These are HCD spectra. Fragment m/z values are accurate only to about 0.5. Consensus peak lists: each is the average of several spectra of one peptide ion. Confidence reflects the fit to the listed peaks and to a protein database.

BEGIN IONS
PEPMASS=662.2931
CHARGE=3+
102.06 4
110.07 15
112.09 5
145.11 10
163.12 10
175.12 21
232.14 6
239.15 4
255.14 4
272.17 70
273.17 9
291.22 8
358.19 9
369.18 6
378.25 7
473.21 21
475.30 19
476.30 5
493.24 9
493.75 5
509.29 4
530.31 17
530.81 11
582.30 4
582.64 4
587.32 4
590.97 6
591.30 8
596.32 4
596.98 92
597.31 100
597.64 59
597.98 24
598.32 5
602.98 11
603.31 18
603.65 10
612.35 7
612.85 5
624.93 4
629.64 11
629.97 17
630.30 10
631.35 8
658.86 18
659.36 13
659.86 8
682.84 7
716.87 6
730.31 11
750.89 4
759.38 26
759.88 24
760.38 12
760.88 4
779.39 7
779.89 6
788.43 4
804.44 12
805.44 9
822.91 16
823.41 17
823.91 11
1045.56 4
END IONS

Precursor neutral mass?
1983.857 Da. Working: subtract the proton mass 1.00728 from the m/z, then multiply by 3.

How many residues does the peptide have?
The peptide is 17 residues long.

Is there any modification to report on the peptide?
Yes. The peptide carries the following: an iTRAQ 4-plex tag on the N-terminus, phosphorylation on S3 and phosphorylation on S15.

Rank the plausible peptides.
(itraq4)-SGS(ph)DAGEVRPPTPAS(ph)PR
Estimated probability: 0.85
Other possibilities: (itraq4)-S(ph)GSDAGEVRPPTPAS(ph)PR [0.10]; (itraq4)-SGS(ph)DAGEVRPPT(ph)PASPR [0.05]
Too few site-determining ions to place the modification firmly.

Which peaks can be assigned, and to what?
175.12 is y1, 232.14 is b1, 272.17 is y2, 358.19 is b3-H3PO4, 473.21 is b4-H3PO4, 493.24 is b9-H3PO4(2+) or y4-NH3, 509.29 is y5-H3PO4, 629.97 is prec-H3PO4(3+), 658.86 is y13-H3PO4(2+), 730.31 is b7-H3PO4, 788.43 is y7-NH3, 804.44 is y8-H3PO4

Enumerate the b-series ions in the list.
b1.

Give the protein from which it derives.
Signal-induced proliferation-associated protein 1 (Sipa1, P46062), residues 51 to 67.

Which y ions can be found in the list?
y1 and y2.